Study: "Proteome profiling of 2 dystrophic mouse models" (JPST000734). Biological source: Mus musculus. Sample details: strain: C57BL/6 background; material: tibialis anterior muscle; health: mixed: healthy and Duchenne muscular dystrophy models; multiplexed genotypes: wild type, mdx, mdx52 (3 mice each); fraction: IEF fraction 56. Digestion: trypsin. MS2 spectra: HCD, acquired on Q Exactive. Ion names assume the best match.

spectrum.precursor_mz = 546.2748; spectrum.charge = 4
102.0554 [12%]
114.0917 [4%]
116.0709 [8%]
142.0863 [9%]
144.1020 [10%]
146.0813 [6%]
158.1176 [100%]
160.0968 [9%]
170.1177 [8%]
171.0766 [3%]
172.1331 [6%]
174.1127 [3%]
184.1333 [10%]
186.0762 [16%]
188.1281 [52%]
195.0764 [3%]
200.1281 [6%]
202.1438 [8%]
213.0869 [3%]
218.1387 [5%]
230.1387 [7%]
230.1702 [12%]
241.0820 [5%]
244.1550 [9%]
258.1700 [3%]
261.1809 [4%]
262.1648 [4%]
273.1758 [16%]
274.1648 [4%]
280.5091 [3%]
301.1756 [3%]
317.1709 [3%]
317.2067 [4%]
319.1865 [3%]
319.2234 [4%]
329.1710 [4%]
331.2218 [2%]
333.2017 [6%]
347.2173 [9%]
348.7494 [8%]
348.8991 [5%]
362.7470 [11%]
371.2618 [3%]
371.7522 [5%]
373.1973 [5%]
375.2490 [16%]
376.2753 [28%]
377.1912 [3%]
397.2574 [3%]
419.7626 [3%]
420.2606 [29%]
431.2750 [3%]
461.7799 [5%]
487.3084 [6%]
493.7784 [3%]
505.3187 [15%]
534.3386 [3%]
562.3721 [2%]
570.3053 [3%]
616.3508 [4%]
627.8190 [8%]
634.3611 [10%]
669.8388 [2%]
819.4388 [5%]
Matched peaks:
376.2753	y1 +K(tmt)
505.3187	y2 +E
634.3611	y3 +E
362.7470	b2++ +(tmt)-K(tmt)H
420.2606	b3++ +N(deam)
280.5091	b3+++
493.7784	b4++ +M(ox)
487.3084	y2-H2O
244.1550	y2-H2O++
616.3508	y3-H2O
373.1973	y4-H2O++
102.0554	E immonium
230.1702	whole tag
Top candidate: (tmt)-K(tmt)HN(deam)M(ox)C(cam)GDTEEEK(tmt) 0.98
Modifications: a TMT 6/10/11-plex tag on the N-terminus, a TMT 6/10/11-plex tag on K1, deamidation on N3, oxidation on M4, carbamidomethylation on C5 and a TMT 6/10/11-plex tag on K12 | Chemical formula: C81[13C]12H151N20[15N]3O32S2 | Calculated mass: 2181.0651 Da | Cleavages seen: 6 of 11 | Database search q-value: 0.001 | Organism: Mus musculus | Precursor neutral mass: 2181.070 Da